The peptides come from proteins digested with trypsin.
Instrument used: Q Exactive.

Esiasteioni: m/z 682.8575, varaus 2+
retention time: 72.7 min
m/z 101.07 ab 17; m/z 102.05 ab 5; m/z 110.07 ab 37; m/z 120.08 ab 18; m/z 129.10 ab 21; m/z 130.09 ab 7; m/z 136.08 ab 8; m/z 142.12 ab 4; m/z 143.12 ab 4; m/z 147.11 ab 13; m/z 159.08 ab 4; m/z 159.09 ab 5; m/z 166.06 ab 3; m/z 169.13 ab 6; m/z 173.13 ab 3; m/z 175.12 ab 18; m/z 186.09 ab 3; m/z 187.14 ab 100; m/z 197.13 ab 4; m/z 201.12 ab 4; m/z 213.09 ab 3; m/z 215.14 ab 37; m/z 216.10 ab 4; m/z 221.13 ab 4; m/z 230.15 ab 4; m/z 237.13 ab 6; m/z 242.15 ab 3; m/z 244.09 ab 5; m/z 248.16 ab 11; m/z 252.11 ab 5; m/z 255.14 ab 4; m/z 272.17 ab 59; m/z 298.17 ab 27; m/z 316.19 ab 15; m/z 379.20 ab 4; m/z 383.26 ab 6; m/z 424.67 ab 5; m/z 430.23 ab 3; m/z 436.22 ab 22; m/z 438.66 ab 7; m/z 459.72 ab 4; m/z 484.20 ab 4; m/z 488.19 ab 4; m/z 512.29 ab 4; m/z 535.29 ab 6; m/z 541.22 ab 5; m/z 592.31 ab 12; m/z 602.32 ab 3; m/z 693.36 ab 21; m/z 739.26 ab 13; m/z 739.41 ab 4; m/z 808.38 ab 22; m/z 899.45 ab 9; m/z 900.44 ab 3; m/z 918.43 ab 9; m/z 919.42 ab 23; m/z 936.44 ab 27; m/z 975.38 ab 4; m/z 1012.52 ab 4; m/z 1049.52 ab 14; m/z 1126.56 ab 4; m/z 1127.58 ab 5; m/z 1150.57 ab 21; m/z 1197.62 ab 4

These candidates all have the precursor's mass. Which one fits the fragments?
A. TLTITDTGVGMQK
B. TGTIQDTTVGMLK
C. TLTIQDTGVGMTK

Option: C; peptide: TLTIQDTGVGMTK. Compare the matched b and y ions: 6 for A, 2 for B and 13 for C.

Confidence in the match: secure
Fragment annotation:
101.07 → imm Q
129.10 → y1-H2O
130.09 → y1-NH3
147.11 → y1
159.08 → internal TG
187.14 → a2
197.13 → b2-H2O
215.14 → b2
216.10 → internal QD-CO
230.15 → y2-H2O
242.15 → internal IQ
244.09 → internal QD
248.16 → y2
298.17 → b3-H2O
316.19 → b3
379.20 → y3
436.22 → y4
459.72 → y9-H2O++
535.29 → y5
592.31 → y6
693.36 → y7
808.38 → y8
918.43 → y9-H2O
919.42 → y9-NH3
936.44 → y9
1049.52 → y10
1150.57 → y11